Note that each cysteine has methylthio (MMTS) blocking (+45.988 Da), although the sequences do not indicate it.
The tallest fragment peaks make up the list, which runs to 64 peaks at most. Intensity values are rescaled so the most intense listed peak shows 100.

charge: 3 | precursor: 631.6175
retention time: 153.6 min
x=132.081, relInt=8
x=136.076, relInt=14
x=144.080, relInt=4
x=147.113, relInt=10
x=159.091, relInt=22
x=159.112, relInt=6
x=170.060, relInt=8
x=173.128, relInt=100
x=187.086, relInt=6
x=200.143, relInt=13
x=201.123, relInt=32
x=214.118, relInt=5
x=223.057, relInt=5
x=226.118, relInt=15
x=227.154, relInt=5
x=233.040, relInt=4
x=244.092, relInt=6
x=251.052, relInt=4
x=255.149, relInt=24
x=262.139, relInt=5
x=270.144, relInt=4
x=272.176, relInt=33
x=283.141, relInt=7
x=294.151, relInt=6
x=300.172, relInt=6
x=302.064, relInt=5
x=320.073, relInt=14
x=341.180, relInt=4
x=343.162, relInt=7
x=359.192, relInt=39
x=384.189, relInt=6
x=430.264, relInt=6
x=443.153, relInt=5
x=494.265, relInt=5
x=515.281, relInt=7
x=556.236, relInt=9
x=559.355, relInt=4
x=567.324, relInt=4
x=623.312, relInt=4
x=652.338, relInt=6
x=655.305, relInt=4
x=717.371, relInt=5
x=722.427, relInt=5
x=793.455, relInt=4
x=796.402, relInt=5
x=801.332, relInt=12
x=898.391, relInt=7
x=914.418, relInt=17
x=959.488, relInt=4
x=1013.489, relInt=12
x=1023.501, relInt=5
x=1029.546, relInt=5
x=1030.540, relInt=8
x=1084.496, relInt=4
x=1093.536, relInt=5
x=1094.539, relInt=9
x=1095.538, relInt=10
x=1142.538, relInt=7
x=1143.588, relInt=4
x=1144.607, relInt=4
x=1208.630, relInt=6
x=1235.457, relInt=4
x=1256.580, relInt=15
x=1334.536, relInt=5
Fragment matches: 147.113 y1 +K, 262.139 y2 +D, 359.192 y3 +P, 515.281 y5 +GV, 652.338 y6 +H, 801.332 y7 +C, 914.418 y8 +I, 1013.489 y9 +V, 1142.538 y10 +E, 1256.580 y11 +N, 201.123 b2 +SL, 341.180 y3-H2O, 173.128 a2, 214.118 internal VN, 223.057 internal CT-CO, 233.040 internal CT-H2O, 244.092 internal NE, 251.052 internal CT, 343.162 internal VNE, 443.153 internal CHGV
Candidate sequences:
1) SLCTSVNEVICHGVPDK (0.99)
Calculated mass: 1891.8300 Da
Precursor error: +0.3 ppm
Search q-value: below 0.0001
Protein's organism: Saccharomyces cerevisiae
Precursor neutral mass: 1891.831 Da

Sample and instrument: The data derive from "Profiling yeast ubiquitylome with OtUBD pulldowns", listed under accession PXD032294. Source organism: Saccharomyces cerevisiae. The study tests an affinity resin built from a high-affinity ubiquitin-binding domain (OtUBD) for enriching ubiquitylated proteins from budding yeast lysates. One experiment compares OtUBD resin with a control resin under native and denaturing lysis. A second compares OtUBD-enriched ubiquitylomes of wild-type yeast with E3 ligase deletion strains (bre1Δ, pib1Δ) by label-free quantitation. Sample conditions: material: whole cell lysate, affinity pulldown eluate; medium: YPD; time: mid-exponential phase. Proteolytic enzyme: trypsin. Mass spectrometer used: Q Exactive.